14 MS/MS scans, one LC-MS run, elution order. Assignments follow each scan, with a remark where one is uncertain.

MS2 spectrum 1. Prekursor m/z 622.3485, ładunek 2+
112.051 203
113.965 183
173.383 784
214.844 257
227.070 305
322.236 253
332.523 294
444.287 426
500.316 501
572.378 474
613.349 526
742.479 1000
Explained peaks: 227.070 [b2-H2O], 444.287 [y4], 500.316 [y10^2], 572.378 [y5], 613.349 [precursor-H2O^2], 742.479 [y7]
ID: EDSGIGIKPISK
Certainty: 90%
Calculated monoisotopic mass: 1242.6820 Da | Matched intensity: 62% | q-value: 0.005 | Protein: Isocitrate dehydrogenase [NADP] (icd2, A0A0D8FUQ2) | Position in protein: 176-187

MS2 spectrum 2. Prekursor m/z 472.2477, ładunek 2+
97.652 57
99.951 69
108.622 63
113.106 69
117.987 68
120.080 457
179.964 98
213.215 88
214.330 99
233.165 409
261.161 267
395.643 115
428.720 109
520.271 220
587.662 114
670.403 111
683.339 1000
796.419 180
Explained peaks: 120.080 [Imm-F], 233.165 [a2], 261.161 [b2], 520.271 [y5], 683.339 [y6], 796.419 [y7]
ID: FLYAQSSK
Certainty: 90%
Calculated monoisotopic mass: 942.4811 Da | Matched intensity: 70% | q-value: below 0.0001 | Protein: Bacterial extracellular solute-binding protein (FEAC_02050, A0A0D8FX36) | Position in protein: 224-231

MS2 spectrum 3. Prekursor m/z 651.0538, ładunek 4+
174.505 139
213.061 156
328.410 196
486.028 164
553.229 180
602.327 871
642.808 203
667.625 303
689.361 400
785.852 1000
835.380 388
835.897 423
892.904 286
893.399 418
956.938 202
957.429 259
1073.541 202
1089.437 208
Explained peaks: 602.327 [y5], 689.361 [y6], 785.852 [b14^2], 835.380 [b15^2], 892.904 [b16^2], 893.399 [b16^2 13C], 956.938 [b17^2]
ID: GREVTFDQEHANGEVDQSPTQTR
Certainty: 60%

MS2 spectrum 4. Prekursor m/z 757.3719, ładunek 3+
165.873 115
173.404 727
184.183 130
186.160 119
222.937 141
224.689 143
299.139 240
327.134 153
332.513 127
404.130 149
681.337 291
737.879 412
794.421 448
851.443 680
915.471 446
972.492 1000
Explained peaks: 299.139 [a2], 327.134 [b2], 681.337 [y12^2], 737.879 [y13^2], 794.421 [y14^2], 851.443 [y15^2], 915.471 [y16^2], 972.492 [y17^2]
ID: YYNQNLITTNTSC(cam)APTRPR
Certainty: 90%
Calculated monoisotopic mass: 2269.0910 Da | Matched intensity: 69% | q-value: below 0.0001 | Protein: Hyaluronan synthase (hyaD1, A0A0D8FVD0) | Position in protein: 627-645

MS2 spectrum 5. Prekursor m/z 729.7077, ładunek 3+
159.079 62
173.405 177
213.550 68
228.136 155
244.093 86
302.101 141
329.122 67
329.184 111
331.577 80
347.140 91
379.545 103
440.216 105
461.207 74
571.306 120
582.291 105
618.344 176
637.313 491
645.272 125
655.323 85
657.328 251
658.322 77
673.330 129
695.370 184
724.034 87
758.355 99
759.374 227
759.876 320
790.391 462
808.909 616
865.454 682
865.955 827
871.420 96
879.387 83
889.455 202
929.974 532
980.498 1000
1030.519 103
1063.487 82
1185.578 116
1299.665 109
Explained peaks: 228.136 [b3], 244.093 [internal DQ], 329.184 [b4], 440.216 [b5-H2O], 571.306 [b6], 618.344 [y5], 724.034 [precursor-NH3^3], 759.374 [y13^2], 759.876 [y13^2 13C], 790.391 [y7], 808.909 [y14^2], 865.454 [y15^2], 865.955 [y15^2 13C], 889.455 [y8], 929.974 [y16^2], 980.498 [y17^2], 1185.578 [b11]
ID: GAVTEIVEDRDLVGDQAMIR
Certainty: 90%
Calculated monoisotopic mass: 2186.1001 Da | Matched intensity: 67% | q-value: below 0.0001 | Protein: Bifunctional protein GlmU (glmU2, A0A0D8FUV3) | Position in protein: 162-181

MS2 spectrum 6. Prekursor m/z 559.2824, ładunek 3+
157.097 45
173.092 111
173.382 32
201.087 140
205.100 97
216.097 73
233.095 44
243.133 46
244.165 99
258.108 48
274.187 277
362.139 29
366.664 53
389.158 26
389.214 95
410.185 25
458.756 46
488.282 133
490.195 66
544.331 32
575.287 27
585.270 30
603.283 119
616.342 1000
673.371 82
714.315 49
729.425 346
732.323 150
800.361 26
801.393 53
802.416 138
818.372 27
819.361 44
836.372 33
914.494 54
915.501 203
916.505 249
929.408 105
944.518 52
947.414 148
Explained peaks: 205.100 [a2], 216.097 [internal SQ], 233.095 [b2], 243.133 [internal LE], 258.108 [internal EQ], 274.187 [y2], 362.139 [b3], 389.214 [y3], 488.282 [y4], 490.195 [b4], 575.287 [a5], 585.270 [b5-H2O], 603.283 [b5], 616.342 [y6], 714.315 [b6-H2O], 729.425 [y7], 732.323 [b6], 819.361 [b7], 929.408 [b8-H2O], 944.518 [y9], 947.414 [b8]
ID: TMEQLESQLGAVDVR
Certainty: 99%
Calculated monoisotopic mass: 1674.8247 Da | Matched intensity: 67% | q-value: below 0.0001 | Protein: General stress protein 69 (yhdN2, A0A0D8FV13) | Position in protein: 294-308

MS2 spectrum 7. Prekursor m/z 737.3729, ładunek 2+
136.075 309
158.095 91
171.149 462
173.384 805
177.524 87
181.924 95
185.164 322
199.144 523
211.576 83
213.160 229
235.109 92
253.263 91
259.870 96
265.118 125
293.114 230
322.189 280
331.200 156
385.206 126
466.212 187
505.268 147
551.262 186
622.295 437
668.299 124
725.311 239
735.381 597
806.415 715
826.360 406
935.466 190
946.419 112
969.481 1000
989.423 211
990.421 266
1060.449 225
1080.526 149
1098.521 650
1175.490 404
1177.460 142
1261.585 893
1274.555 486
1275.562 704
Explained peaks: 136.075 [Imm-Y], 158.095 [y1-NH3], 185.164 [a2], 213.160 [b2], 235.109 [internal YA], 265.118 [internal YE-CO], 293.114 [internal YE], 322.189 [y2], 505.268 [b4], 551.262 [y4], 622.295 [y5], 735.381 [y6], 806.415 [y7], 969.481 [y8], 1080.526 [y9-H2O], 1098.521 [y9], 1261.585 [y10]
ID: VLYEYALANDFR
Certainty: 99%
Calculated monoisotopic mass: 1472.7300 Da | Matched intensity: 51% | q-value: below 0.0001 | Protein: S-adenosylmethionine:tRNA ribosyltransferase-isomerase (queA, A0A0D8FXP3) | Position in protein: 312-323

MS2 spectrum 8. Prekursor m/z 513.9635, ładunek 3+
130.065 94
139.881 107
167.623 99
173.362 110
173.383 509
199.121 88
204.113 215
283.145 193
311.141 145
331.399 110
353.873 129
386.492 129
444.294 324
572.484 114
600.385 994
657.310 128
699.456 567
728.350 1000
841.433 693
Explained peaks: 444.294 [y4], 600.385 [y6], 657.310 [b5], 699.456 [y7], 728.350 [b6], 841.433 [b7]
ID: RAQDWAIVGVVAVR
Certainty: 90%
Calculated monoisotopic mass: 1538.8681 Da | Matched intensity: 64% | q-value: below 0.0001 | Protein: Carbon monoxide dehydrogenase medium chain (cutM1, A0A0D8FX23) | Position in protein: 186-199

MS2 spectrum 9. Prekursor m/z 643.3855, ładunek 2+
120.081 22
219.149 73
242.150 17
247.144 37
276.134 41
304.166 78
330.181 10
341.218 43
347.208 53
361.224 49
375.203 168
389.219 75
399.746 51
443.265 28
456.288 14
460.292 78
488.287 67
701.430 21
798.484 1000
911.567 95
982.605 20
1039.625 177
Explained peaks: 120.081 [Imm-F], 219.149 [a2], 242.150 [internal GAI], 247.144 [b2], 276.134 [internal FGA], 304.166 [b3], 347.208 [a4], 375.203 [b4], 389.219 [internal FGAI], 399.746 [y8^2], 456.288 [y9^2], 460.292 [a5], 488.287 [b5], 701.430 [y7], 798.484 [y8], 911.567 [y9], 982.605 [y10], 1039.625 [y11]
ID: VFGAIPGSLIVGR
Certainty: 90%
Calculated monoisotopic mass: 1284.7554 Da | Matched intensity: 94% | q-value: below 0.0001 | Protein: Signal peptidase I (sipT, A0A0D8FXK4) | Position in protein: 169-181

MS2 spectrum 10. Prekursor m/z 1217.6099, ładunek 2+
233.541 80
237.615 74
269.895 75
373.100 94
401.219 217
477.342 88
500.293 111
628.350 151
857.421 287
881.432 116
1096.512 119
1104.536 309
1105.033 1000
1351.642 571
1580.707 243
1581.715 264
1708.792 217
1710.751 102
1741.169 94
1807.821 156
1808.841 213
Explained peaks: 401.219 [internal PGFV], 628.350 [internal PGFVVQ], 881.432 [y8], 1096.512 [y11], 1104.536 [y23^2], 1351.642 [y14], 1580.707 [y17], 1581.715 [y17 13C], 1708.792 [y18], 1807.821 [y19]
ID: IIPGFVVQGGDPTGSGAGGPGYQFR
Certainty: 90%
Calculated monoisotopic mass: 2433.2077 Da | Matched intensity: 52% | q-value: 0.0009 | Protein: Peptidyl-prolyl cis-trans isomerase (ppiB, A0A0D8FWD5) | Position in protein: 82-106

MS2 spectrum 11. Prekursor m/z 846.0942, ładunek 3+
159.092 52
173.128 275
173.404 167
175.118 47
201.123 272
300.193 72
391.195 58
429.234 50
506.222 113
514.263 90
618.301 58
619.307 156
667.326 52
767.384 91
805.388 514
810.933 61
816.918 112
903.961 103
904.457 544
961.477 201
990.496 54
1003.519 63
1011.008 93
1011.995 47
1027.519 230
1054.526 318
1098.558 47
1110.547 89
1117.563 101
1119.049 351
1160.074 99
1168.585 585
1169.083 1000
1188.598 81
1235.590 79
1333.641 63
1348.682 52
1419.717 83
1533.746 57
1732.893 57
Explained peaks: 159.092 [Imm-W], 173.128 [a2], 175.118 [y1], 201.123 [b2], 300.193 [b3], 391.195 [y3], 429.234 [b4], 506.222 [y4], 618.301 [b11^2], 619.307 [y5], 767.384 [b14^2], 805.388 [y6], 810.933 [y13^2], 816.918 [b15^2], 903.961 [y15^2], 904.457 [y7], 961.477 [y16^2], 1003.519 [y8], 1011.008 [y17^2], 1054.526 [y18^2], 1110.547 [y19-NH3^2], 1117.563 [y9], 1119.049 [y19^2], 1160.074 [y20-NH3^2], 1168.585 [y20^2], 1169.083 [y20^2 13C], 1188.598 [y10], 1235.590 [b11], 1348.682 [b12], 1419.717 [b13], 1533.746 [b14]
ID: TVVESVDADRYLANVVWLDTDR
Certainty: 99%
Calculated monoisotopic mass: 2535.2605 Da | Matched intensity: 88% | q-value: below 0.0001 | Protein: Prolyl tripeptidyl peptidase (ptpA2, A0A0D8FVB9) | Position in protein: 245-266

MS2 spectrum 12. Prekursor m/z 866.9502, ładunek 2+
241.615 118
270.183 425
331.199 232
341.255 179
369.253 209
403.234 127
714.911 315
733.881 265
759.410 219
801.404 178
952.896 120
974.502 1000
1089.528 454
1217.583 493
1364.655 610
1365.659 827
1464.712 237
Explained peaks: 270.183 [b3], 331.199 [y3], 341.255 [a4], 369.253 [b4], 403.234 [internal GVVF], 759.410 [b7], 801.404 [y15-H2O^2], 974.502 [y9], 1089.528 [y10], 1217.583 [y11], 1364.655 [y12], 1365.659 [y12 13C]
ID: IGVVFQDPMTSLNPSK
Certainty: 90%
Calculated monoisotopic mass: 1731.8866 Da | Matched intensity: 82% | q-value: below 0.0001 | Protein: Glutathione import ATP-binding protein GsiA (gsiA1, A0A0D8FYT6) | Position in protein: 92-107

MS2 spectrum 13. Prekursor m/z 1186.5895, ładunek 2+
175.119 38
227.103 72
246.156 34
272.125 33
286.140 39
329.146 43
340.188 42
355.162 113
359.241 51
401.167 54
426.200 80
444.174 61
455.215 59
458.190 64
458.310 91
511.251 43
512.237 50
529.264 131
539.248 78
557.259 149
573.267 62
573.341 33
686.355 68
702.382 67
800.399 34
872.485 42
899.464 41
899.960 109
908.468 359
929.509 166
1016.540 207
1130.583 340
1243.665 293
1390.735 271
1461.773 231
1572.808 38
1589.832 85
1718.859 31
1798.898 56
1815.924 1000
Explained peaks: 175.119 [y1], 227.103 [internal PE], 246.156 [y2], 272.125 [internal DGV], 286.140 [b3], 329.146 [internal EQA], 355.162 [internal PEQ], 359.241 [y3], 401.167 [b4], 426.200 [internal PEQA], 458.190 [b5], 458.310 [y4], 529.264 [a6], 539.248 [b6-H2O], 557.259 [b6], 573.267 [internal PEQAF], 573.341 [y5], 686.355 [internal PEQAFL], 702.382 [y6], 872.485 [y8], 899.464 [y17-H2O^2], 899.960 [y17-NH3^2], 908.468 [y17^2], 929.509 [y9], 1016.540 [y10], 1130.583 [y11], 1243.665 [y12], 1390.735 [y13], 1461.773 [y14], 1572.808 [y15-NH3], 1589.832 [y15], 1798.898 [y17-NH3], 1815.924 [y17]
ID: GDLDGVPEQAFLNSGGIEDVLAR
Certainty: 99%
Calculated monoisotopic mass: 2371.1656 Da | Matched intensity: 93% | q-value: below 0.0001 | Protein: ATP synthase subunit beta (atpD1, A0A0D8FYN2) | Position in protein: 454-476

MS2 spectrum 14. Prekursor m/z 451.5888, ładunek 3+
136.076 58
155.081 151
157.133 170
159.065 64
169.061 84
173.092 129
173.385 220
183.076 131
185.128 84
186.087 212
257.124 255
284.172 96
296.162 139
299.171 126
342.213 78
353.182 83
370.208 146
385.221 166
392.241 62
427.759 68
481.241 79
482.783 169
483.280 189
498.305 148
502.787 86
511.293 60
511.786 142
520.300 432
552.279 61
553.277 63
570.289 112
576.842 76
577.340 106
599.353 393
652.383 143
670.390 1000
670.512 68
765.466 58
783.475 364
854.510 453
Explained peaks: 157.133 [internal AL-CO], 173.092 [a2], 183.076 [b2-H2O], 185.128 [internal AL], 186.087 [internal GQ], 257.124 [internal GQA], 284.172 [y2], 296.162 [b3-H2O], 299.171 [internal LGQ], 353.182 [b4-H2O], 370.208 [internal ALGQ], 385.221 [y3], 392.241 [y7^2], 427.759 [y8^2], 481.241 [b5-H2O], 482.783 [y9-H2O^2], 483.280 [y9-NH3^2], 498.305 [y4], 511.293 [y10-H2O^2], 511.786 [y10-NH3^2], 520.300 [y10^2], 552.279 [b6-H2O], 570.289 [b6], 576.842 [y11^2], 577.340 [y11^2 13C], 599.353 [y5], 652.383 [y6-H2O], 670.390 [y6], 765.466 [y7-H2O], 783.475 [y7], 854.510 [y8]
ID: EALGQAIATLTHK
Certainty: 99%
Calculated monoisotopic mass: 1351.7460 Da | Matched intensity: 87% | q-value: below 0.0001 | Protein: Acyl-homoserine lactone acylase QuiP (quiP, A0A0D8FX35) | Position in protein: 694-706

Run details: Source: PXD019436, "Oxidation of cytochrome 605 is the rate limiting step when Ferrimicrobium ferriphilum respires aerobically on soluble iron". Source organism: Ferrimicrobium acidiphilum DSM 19497. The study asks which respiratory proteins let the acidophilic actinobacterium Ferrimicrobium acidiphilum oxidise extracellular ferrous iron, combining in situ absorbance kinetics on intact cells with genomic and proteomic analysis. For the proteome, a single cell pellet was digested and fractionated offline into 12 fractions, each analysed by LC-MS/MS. The sample: strain: DSM 19497; material: cells. Digested with trypsin. The mass spectrometer used was Orbitrap Fusion, with HCD as the fragmentation method.